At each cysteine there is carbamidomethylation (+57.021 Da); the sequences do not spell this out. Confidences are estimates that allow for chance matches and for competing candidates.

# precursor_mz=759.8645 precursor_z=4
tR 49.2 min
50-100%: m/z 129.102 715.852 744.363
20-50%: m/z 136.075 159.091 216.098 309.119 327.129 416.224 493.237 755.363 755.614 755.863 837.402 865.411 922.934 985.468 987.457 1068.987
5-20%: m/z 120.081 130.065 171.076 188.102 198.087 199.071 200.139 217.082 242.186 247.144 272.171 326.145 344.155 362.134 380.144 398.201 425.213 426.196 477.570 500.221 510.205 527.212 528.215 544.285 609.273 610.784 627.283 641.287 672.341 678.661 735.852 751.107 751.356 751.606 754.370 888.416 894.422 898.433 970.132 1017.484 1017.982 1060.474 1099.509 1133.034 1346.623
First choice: unidentified

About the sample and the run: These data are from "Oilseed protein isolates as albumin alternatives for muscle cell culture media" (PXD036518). Sample details: organism: Glycine max; material: soybean protein isolate; extract: alkaline extraction, acid precipitation, soluble at pH 7.2, ultrafiltration 3 kDa. The proteins had been digested by trypsin. Data were collected with HCD fragmentation on Orbitrap Exploris 480.